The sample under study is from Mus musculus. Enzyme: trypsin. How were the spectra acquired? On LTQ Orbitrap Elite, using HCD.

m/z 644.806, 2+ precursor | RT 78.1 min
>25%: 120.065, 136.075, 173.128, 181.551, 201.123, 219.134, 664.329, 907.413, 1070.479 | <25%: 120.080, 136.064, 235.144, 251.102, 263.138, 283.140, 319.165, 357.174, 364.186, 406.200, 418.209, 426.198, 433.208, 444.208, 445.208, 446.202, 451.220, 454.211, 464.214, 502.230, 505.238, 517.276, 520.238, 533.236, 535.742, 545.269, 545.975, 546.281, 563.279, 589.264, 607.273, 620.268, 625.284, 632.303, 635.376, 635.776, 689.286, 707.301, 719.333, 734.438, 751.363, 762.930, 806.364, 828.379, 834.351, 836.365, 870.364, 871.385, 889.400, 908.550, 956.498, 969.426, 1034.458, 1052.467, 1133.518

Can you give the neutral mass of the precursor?
It comes to 1287.597 Da, via (m/z − 1.00728) × 2.

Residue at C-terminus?
Threonine, i.e. T.

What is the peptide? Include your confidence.
SLYSSSPGGAYVT (confidence 99%)

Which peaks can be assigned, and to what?
120.065: y1, 219.134: y2, 664.329: y7, 751.363: y8, 201.123: b2, 364.186: b3, 451.220: b4, 625.284: b6, 907.413: b10, 1070.479: b11, 433.208: b4-H2O, 520.238: b5-H2O, 607.273: b6-H2O, 889.400: b10-H2O, 1052.467: b11-H2O, 173.128: a2, 235.144: int. YV-CO, 251.102: int. YS, 263.138: int. YV, 283.140: int. PGGA, 446.202: int. PGGAY, 545.269: int. PGGAYV, 136.075: imm Y

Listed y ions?
y1, y2, y7 and y8.

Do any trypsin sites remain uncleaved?
There are none.